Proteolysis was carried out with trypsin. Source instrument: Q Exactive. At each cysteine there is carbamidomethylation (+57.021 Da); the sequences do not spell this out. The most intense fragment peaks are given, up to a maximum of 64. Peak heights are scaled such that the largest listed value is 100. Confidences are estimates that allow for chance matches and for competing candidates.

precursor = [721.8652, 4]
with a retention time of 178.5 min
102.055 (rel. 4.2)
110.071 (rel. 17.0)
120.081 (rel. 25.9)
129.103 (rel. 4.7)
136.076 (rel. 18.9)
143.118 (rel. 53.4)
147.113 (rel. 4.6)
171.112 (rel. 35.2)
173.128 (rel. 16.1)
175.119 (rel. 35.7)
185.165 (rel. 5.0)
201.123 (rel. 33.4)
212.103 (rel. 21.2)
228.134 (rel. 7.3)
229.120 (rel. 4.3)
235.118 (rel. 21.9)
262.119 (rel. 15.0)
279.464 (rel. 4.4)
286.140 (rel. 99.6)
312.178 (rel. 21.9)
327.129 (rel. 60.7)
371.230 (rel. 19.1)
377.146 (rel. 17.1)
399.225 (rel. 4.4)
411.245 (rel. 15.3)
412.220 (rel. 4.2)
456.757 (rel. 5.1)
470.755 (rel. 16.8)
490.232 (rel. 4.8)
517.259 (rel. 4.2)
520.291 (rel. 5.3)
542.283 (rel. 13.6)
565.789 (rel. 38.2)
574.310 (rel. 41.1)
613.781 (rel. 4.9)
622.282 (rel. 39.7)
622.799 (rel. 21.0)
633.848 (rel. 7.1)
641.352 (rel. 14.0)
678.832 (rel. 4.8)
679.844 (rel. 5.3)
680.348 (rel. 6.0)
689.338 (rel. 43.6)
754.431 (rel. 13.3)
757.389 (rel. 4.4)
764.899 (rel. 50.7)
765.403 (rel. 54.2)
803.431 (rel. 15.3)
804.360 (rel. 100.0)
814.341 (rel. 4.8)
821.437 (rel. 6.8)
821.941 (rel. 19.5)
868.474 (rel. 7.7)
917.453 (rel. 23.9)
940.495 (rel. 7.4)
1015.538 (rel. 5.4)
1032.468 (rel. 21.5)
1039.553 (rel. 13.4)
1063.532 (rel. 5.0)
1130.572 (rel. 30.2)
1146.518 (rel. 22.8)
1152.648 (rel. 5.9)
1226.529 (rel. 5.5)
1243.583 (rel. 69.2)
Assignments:
immonium H: 110.071
immonium F: 120.081
immonium Y: 136.076
a2: 143.118
b2: 171.112
y1: 175.119
int(LD-CO): 201.123
int(PN): 212.103
int(IN): 228.134
int(LD): 229.120
int(PH): 235.118
int(NF): 262.119
b3: 286.140
y2: 312.178
int(PND): 327.129
a4: 371.230
int(NFD): 377.146
b4: 399.225
y3: 411.245
b9++: 470.755
int(INFD): 490.232
b10++: 520.291
int(PHVAH): 542.283
y4: 574.310
y10-NH3++: 613.781
y10++: 622.282
b12++: 633.848
int(PHVAHV): 641.352
y11++: 678.832
y5: 689.338
b14++: 764.899
b14++ isotope: 765.403
b8: 803.431
y6: 804.360
b15++: 821.437
y7: 917.453
b9: 940.495
y8: 1032.468
b10: 1039.553
y9: 1146.518
b11: 1152.648
y10-NH3: 1226.529
y10: 1243.583
Leading candidate: GLDIPHVAHVINFDLPNDIDDYVHR
Est. probability: 99%
Molecular formula: C130H194N36O39
Precursor mass error: +0.5 ppm
Backbone bonds with an ion: 19 of 24
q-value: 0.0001
Order not fixed by the main ion series: G1-L2, P5-A8, F13-D14